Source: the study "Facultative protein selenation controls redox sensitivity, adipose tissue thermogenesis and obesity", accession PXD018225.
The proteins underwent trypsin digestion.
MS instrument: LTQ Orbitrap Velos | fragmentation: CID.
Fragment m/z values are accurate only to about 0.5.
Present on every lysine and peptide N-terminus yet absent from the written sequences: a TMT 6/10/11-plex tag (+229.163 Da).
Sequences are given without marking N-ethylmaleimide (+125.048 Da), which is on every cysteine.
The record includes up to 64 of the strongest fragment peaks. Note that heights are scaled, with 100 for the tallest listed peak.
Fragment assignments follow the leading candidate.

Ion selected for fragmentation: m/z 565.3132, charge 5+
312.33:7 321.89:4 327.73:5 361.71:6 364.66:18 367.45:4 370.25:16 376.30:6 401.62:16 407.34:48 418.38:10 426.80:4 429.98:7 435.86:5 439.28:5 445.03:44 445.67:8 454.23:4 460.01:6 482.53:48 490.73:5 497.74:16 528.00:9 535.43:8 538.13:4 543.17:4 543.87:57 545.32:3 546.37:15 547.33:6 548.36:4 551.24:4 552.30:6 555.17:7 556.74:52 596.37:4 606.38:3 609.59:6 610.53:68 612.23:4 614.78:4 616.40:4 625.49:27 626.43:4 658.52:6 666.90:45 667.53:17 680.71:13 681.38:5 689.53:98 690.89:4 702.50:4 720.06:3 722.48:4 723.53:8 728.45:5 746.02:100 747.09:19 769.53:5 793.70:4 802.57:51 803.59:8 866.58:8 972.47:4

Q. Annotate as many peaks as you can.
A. 312.33: y2 +HR, 625.49: y10++, 689.53: y11++ +Q, 746.02: y12++ +L, 497.74: y12+++, 802.57: y13++ +L, 535.43: y13+++, 866.58: y14++ +Q, 722.48: b4, 418.38: b5++ +L, 482.53: b6++ +Q, 610.53: b8++ +QQ, 666.90: b9++ +L, 723.53: b10++ +L, 546.37: b7++ or y4-H2O

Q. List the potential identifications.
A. HLEILQQQLLQEQAMLLHDHR - very strong, 99%

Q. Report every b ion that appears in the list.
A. b4, b5, b6, b8, b9 and b10.

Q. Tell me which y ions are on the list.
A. y2, y10, y11, y12, y13 and y14.